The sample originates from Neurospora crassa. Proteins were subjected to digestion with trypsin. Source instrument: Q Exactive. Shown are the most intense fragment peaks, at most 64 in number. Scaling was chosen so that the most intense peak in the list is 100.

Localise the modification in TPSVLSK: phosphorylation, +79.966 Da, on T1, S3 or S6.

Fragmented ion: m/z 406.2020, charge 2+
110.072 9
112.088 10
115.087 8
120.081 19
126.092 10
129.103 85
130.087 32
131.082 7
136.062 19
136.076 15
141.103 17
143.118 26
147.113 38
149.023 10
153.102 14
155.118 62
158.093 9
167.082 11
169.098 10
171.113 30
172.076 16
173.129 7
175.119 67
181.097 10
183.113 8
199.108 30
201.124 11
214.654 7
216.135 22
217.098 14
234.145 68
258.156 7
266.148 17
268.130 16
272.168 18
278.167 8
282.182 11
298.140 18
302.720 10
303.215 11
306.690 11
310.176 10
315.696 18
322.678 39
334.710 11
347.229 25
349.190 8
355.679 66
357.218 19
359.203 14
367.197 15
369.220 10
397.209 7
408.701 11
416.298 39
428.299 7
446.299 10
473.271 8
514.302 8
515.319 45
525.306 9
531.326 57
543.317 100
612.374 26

The modification resides on S3; written in full, TPS[Phospho]VLSK. On the basis of b2 at 199.108 and y6++ at 355.679, the site that fits is S3, not T1. The ion evidence from y2 at 234.145, y3 at 347.229 and y4 at 446.299 matches a modified S3 and not a modification on S6.

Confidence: very high
Fragment matches:
  147.11 y1
  234.15 y2
  347.23 y3
  446.30 y4
  355.68 y6++
  199.11 b2
  129.10 y1-H2O
  130.09 y1-NH3
  216.14 y2-H2O
  515.32 y5-H3PO4
  612.37 y6-H3PO4
  306.69 y6-H3PO4++
  181.10 b2-H2O
  268.13 b3-H3PO4
  367.20 b4-H3PO4
  171.11 a2
  357.22 p-H3PO4++